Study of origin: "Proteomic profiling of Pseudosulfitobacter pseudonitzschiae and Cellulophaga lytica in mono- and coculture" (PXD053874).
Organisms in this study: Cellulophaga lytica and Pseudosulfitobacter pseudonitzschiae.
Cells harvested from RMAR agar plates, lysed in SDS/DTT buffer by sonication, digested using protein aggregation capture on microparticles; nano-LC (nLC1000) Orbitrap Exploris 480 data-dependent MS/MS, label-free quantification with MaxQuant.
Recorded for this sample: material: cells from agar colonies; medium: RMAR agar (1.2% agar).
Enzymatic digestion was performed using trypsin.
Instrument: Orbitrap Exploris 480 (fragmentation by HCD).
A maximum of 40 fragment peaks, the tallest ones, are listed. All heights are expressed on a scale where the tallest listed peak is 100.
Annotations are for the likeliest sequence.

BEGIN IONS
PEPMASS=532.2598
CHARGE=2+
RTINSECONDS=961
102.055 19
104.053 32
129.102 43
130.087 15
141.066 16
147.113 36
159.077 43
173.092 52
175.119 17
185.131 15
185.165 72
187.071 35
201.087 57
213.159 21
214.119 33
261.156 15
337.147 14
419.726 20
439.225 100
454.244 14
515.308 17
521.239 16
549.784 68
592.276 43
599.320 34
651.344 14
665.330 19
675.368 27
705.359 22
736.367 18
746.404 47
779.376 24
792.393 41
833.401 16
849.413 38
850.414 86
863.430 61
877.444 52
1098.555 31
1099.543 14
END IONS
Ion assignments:
m/z 147.113: y1+ +K
m/z 521.239: y4+ +DMQ
m/z 592.276: y5+ +A
m/z 705.359: y6+ +I
m/z 792.393: y7+ +S
m/z 863.430: y8+ +A
m/z 201.087: b2+ +AE
m/z 129.102: y1-H2O+
m/z 130.087: y1-NH3+
m/z 173.092: a2+
m/z 102.055: immonium E
m/z 104.053: immonium M
ID: AEASIADMQK (very strong)
PTMs: none | Mass error: +3.3 ppm | Explained intensity: 32% | Bonds covered: 6 of 9 | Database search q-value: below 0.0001 | Protein match: Glycosyl hydrolase BNR repeat-containing protein (Celly_1541, F0R9N3) | Residues: 876-885 | Species: Cellulophaga lytica | Neutral mass: 1062.505 Da | Order taken from the database: A1-E2, D7-Q9